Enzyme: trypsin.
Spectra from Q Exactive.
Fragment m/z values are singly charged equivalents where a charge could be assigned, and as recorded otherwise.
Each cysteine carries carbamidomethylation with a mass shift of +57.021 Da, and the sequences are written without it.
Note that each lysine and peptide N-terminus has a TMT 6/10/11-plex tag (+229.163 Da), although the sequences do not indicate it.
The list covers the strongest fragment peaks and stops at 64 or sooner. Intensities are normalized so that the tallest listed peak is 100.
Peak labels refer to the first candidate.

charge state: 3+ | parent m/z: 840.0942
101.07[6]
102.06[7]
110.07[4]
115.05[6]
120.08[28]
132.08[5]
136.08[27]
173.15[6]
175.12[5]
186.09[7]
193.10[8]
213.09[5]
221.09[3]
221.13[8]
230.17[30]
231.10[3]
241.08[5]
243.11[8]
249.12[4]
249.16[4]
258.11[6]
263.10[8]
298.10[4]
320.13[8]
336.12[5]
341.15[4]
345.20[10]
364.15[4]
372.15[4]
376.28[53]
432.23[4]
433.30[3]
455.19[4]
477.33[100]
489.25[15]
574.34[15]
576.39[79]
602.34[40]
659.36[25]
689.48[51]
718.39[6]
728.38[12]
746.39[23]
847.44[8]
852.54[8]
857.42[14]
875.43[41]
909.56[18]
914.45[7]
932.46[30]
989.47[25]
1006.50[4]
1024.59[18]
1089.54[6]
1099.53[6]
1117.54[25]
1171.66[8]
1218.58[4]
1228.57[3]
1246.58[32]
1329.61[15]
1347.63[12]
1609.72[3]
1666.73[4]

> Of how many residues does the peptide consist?
It contains 20 residues.

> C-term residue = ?
Lysine, K.

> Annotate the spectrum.
376.28 -> y1 +K | 477.33 -> y2 +T | 576.39 -> y3 +V | 689.48 -> y4 +L | 852.54 -> y5 +Y | 909.56 -> y6 +G | 1024.59 -> y7 +D | 1171.66 -> y8 +F | 345.20 -> b1 +D | 432.23 -> b2 +S | 489.25 -> b3 +G | 602.34 -> b4 +I | 659.36 -> b5 +G | 746.39 -> b6 +S | 875.43 -> b7 +E | 932.46 -> b8 +G | 989.47 -> b9 +G | 1117.54 -> b10 +Q | 1246.58 -> b11 +E | 1347.63 -> b12 +T | 1609.72 -> b14 +FD | 728.38 -> b6-H2O | 857.42 -> b7-H2O | 914.45 -> b8-H2O | 1099.53 -> b10-H2O | 1228.57 -> b11-H2O | 1329.61 -> b12-H2O | 574.34 -> a4 | 718.39 -> a6 | 847.44 -> a7 | 1089.54 -> a10 | 1218.58 -> a11 | 115.05 -> int(GG) | 186.09 -> int(GQ) | 193.10 -> int(GY-CO) | 213.09 -> int(ET-H2O) | 221.09 -> int(GY) | 221.13 -> int(TF-CO) | 231.10 -> int(ET) | 243.11 -> int(GGQ) | 249.12 -> int(TF) | 258.11 -> int(QE) | 263.10 -> int(FD) | 320.13 -> int(FDG) | 336.12 -> int(DGY) | 364.15 -> int(TFD) | 372.15 -> int(EGGQ) | 101.07 -> immonium Q | 102.06 -> immonium E | 120.08 -> immonium F | 136.08 -> immonium Y | 230.17 -> intact tag

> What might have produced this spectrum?
DSGIGSEGGQETFDGYLVTK
Posterior probability: 99%

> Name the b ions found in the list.
b1, b2, b3, b4, b5, b6, b7, b8, b9, b10, b11, b12 and b14.

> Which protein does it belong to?
NAD-dependent succinate-semialdehyde dehydrogenase (gabD4, Q0JZI5), residues 451 to 470.